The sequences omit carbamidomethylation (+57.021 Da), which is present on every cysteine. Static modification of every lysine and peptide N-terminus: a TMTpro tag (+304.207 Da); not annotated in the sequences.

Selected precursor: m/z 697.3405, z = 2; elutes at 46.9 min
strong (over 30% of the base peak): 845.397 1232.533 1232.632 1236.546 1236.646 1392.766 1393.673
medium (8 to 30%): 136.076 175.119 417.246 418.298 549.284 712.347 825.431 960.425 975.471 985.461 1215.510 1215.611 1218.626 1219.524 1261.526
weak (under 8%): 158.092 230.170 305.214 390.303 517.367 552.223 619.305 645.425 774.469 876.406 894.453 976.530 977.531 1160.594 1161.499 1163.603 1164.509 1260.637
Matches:
1. EDYICYAR: 99%
PTMs: only the fixed ones
Molecular formula: C55[13C]7H93N13[15N]2O19S
Matched intensity: 28%
Bonds covered: 6 of 7
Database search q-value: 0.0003
Measured neutral mass: 1392.666 Da
Peak identities: Y immonium at 136.076, y1-NH3 at 158.092, y1 at 175.119, tag ion at 305.214, b2 at 549.284, y4-NH3 at 552.223, b3 at 712.347, b4 at 825.431, y6 at 845.397, y7 at 960.425, b5 at 985.461, parent at 1393.673
Looks chimeric with: IVQESDLER/2 at m/z 696.89, with y3 at 417.246, b2 at 517.367, y5 at 619.305, b3 at 645.425, b4 at 774.469, y7 at 876.406, y8 at 975.471, b6 at 976.530

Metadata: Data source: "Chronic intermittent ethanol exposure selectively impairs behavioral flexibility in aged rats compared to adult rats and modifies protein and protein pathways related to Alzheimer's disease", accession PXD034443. The biological material was derived from Rattus norvegicus. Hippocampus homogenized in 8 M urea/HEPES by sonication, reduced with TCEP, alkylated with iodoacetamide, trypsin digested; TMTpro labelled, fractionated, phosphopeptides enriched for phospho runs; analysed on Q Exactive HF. The sample: material: hippocampus; time: aged (70 weeks old at start); tmt mix: ethanol gavage and water gavage rats; fraction: 15. The digest was prepared with trypsin. Analysis was carried out on Q Exactive HF.